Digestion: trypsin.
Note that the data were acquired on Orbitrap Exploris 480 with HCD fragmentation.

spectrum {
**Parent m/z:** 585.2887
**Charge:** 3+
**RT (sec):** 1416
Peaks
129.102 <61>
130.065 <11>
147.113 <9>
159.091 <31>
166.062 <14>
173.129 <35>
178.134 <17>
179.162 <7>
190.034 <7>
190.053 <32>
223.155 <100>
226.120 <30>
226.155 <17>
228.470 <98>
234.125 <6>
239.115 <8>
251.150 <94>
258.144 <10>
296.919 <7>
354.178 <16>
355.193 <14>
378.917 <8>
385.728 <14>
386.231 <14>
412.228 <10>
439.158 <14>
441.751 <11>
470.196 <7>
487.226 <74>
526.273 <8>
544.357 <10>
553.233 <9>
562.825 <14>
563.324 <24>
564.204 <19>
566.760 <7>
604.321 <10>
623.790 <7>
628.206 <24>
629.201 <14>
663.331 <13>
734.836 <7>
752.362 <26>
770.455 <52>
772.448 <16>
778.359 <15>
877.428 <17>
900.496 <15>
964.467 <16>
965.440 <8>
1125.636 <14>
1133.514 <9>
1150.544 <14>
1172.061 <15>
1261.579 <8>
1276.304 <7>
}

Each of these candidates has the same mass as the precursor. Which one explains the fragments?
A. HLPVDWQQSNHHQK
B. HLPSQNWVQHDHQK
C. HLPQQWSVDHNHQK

C, HLPQQWSVDHNHQK.

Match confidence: very strong
Ions assigned:
- 147.11: y_1
- 412.23: y_3
- 526.27: y_4
- 663.33: y_5
- 778.36: y_6
- 964.47: y_8
- 1150.54: y_9
- 752.36: y_12^2+
- 251.15: b_2
- 604.32: b_5
- 877.43: b_7
- 129.10: y_1-H2O
- 258.14: y_2-NH3
- 1133.51: y_9-NH3
- 566.76: y_9-H2O^2+
- 1261.58: y_10-NH3
- 223.16: a_2
- 354.18: int PQQ
- 159.09: W immonium